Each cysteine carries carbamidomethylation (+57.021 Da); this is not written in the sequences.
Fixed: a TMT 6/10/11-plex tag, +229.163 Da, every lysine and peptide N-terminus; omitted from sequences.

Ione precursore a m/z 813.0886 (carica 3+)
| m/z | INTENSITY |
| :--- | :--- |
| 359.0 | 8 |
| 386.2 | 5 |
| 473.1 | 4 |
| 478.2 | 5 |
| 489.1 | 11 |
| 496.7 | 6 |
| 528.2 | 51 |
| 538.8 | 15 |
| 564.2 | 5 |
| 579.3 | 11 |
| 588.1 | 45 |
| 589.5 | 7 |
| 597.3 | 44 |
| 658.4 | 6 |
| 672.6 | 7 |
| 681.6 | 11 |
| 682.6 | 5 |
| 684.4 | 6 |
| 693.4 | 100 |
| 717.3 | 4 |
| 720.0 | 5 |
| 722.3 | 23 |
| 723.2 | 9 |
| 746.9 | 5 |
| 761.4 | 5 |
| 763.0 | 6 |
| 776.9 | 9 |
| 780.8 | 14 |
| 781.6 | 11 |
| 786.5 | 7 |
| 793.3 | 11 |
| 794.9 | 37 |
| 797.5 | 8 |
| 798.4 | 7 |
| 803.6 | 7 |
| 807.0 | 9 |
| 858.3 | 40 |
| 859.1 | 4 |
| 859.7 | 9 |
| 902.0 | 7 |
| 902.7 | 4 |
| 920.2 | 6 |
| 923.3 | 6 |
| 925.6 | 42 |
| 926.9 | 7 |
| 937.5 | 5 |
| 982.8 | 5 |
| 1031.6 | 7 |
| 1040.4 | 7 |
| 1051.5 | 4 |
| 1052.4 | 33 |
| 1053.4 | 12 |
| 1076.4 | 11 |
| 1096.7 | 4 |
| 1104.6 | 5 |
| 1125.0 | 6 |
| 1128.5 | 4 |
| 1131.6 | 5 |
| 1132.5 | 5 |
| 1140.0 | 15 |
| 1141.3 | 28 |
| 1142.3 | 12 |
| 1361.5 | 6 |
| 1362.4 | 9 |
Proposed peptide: ENDMKPPDNTDSASTK [confident]
Formula: C93[13C]12H172N23[15N]3O37S
Calculated mass: 2436.2411 Da
Intensity explained: 48%
Taxon: Mus musculus
Measured neutral mass: 2436.244 Da
Identified fragments: 359.0 = b1; 473.1 = b2; 538.8 = b5^2; 564.2 = y3; 588.1 = b3; 681.6 = y11^2; 693.4 = b8^2; 722.3 = y5; 723.2 = y5 iso1; 807.0 = parent-H2O^3; 858.3 = b11^2; 859.7 = y12^2; 902.0 = b12^2; 925.6 = y13^2; 937.5 = b13^2; 982.8 = y14^2; 1052.4 = y8; 1053.4 = y8 iso1; 1076.4 = b5; 1361.5 = y11

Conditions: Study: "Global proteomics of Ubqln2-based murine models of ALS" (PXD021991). The study covers Homo sapiens and Mus musculus. Sample details: material: hippocampus; tmt channels: Ubqln2 knockout and wild type littermates mixed; method: TMT10-plex SPS-MS3, Orbitrap Fusion; fraction: 9. The digestion used trypsin. Ions fragmented via CID. MS2 resolution: low (0.5 m/z tolerance).